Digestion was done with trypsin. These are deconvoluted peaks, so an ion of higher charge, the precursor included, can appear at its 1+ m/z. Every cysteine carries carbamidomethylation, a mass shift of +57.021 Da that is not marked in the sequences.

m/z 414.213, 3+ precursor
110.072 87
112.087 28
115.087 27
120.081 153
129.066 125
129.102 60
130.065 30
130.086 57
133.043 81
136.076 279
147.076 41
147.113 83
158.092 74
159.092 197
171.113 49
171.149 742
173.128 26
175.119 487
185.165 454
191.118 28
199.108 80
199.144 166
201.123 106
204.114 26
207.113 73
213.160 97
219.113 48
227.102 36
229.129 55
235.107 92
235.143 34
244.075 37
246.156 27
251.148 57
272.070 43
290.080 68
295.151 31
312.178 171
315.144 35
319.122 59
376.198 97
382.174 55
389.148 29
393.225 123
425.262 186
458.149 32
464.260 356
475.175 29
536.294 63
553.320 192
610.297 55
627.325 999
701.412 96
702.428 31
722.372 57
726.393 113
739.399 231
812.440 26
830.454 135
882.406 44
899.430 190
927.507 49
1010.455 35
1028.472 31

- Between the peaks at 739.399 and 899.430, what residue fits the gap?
  The spacing comes out at 160.031. That corresponds to cysteine (C) with carbamidomethylation, residue mass 160.031.

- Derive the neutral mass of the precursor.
  1239.617 Da. Working: subtract the proton mass 1.00728 from the m/z, then multiply by 3.

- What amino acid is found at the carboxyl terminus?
  R, that is, arginine.

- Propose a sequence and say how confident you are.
  IVECWQLHR
P(correct): 99%

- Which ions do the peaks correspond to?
  175.119: y1, 312.178: y2, 425.262: y3, 553.320: y4, 739.399: y5, 899.430: y6, 1028.472: y7, 213.160: b2, 158.092: y1-NH3, 295.151: y2-NH3, 536.294: y4-NH3, 722.372: y5-NH3, 882.406: y6-NH3, 1010.455: y7-H2O, 185.165: a2, 389.148: VEC internal, 475.175: CWQ internal, 110.072: imm H, 112.087: imm R-NH3, 133.043: imm C(cam), 159.092: imm W

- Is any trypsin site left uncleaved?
  No site was missed.

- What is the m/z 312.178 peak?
  At m/z 312.178 the ion is y2, which denotes the last 2 residues (HR), charge 1+.

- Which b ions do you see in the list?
  b2.

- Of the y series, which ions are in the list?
  y1, y2, y3, y4, y5, y6 and y7.